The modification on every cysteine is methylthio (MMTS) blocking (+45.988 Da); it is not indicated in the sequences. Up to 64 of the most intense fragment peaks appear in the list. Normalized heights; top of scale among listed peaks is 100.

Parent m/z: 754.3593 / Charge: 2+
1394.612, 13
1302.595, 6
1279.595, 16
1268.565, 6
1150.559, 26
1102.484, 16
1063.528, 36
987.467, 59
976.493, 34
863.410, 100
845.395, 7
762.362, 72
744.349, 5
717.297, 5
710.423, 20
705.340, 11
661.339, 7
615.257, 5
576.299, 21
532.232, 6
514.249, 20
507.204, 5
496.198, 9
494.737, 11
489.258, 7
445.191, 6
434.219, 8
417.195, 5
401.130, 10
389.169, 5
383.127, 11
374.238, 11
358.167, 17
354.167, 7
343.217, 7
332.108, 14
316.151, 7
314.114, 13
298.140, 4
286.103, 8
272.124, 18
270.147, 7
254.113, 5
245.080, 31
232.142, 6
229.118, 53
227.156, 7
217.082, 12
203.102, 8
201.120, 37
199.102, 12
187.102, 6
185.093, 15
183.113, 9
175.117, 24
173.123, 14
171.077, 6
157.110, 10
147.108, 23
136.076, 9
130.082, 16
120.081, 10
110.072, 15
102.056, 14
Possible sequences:
* IDESSLTGESDQVK, almost certain, 99%
Intensity explained: 47% | Backbone bonds with an ion: 9 of 13 | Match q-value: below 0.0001 | Source protein: Calcium-transporting ATPase (ATP2B4, A0A1D5PJX0) | Taxon: Gallus gallus | Neutral mass: 1506.704 Da
Ion assignments:
102.06 imm E
201.12 a2
217.08 ES internal
229.12 b2
332.11 DES internal
374.24 y3
417.20 a4
445.19 b4
576.30 y5
705.34 y6
744.35 y7-H2O
762.36 y7
845.40 y8-H2O
863.41 y8
976.49 y9
1063.53 y10
1150.56 y11
1279.60 y12

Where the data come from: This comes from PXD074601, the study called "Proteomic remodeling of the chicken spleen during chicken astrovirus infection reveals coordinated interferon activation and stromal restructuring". The sample originates from Gallus gallus. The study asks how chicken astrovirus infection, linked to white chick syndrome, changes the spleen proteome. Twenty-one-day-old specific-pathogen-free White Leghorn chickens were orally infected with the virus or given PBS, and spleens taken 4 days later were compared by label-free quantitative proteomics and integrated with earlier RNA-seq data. The peptides come from proteins digested with trypsin. Acquisition instrument: Q Exactive.